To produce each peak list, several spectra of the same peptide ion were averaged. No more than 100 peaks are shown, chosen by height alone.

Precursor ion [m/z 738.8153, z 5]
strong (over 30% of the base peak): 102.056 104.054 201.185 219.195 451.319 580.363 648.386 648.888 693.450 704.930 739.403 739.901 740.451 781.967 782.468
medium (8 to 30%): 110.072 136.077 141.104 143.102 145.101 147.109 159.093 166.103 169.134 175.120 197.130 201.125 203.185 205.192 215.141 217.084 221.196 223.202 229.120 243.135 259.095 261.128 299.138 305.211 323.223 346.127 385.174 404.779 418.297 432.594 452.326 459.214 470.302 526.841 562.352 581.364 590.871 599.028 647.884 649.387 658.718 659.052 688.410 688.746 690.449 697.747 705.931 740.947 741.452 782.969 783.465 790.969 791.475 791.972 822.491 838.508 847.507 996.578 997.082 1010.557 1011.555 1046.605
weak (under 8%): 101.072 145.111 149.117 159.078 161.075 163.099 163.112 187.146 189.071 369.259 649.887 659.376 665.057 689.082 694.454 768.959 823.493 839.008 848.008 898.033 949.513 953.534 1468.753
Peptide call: (itraq8)-K(itraq8)AMLQDIATLTGGTVISEEIGMELEK(itraq8)
Est. probability: 99%
Matched intensity: 68%
Cleavages seen: 18 of 25
Taxon: Escherichia coli
Stretches of unproven order: G12-I16, S17-I20
Annotation: 451.32 y1, 580.36 y2, 693.45 y3, 822.49 y4, 953.53 y5, 1010.56 y6, 1468.75 y10, 369.26 b1^2+, 404.78 b2^2+, 470.30 b3^2+, 526.84 b4^2+, 590.87 b5^2+, 648.39 b6^2+, 704.93 b7^2+, 740.45 b8^2+, 790.97 b9^2+, 847.51 b10^2+, 898.03 b11^2+, 562.35 y2-H2O, 781.97 b9-H2O^2+, 838.51 b10-H2O^2+, 996.58 b14-H2O^2+, 1046.61 b15-NH3^2+, 159.08 int TG, 161.08 int GM-CO, 187.15 int TL-CO, 189.07 int GM, 197.13 int TL-H2O, 201.13 int TV, 215.14 int TL, 217.08 int SE, 229.12 int DI, 243.14 int EI, 259.10 int EE, 346.13 int SEE, 459.21 int ISEE, 101.07 immonium Q, 102.06 immonium E, 104.05 immonium M, 305.21 whole tag, 452.33 y1 M+1, 581.36 y2 M+1, 648.89 b6^2+ M+1, 649.39 b6^2+ M+2, 649.89 b6^2+ M+3, 694.45 y3 M+1, 740.95 b8^2+ M+1, 741.45 b8^2+ M+2, 782.47 b9-H2O^2+ M+1, 782.97 b9-H2O^2+ M+2, 783.47 b9-H2O^2+ M+3, 791.48 b9^2+ M+1, 791.97 b9^2+ M+2, 823.49 y4 M+1, 839.01 b10-H2O^2+ M+1, 848.01 b10^2+ M+1, 997.08 b14-H2O^2+ M+1, 1011.56 y6 M+1

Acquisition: The sample originates from Escherichia coli. Ions fragmented via HCD.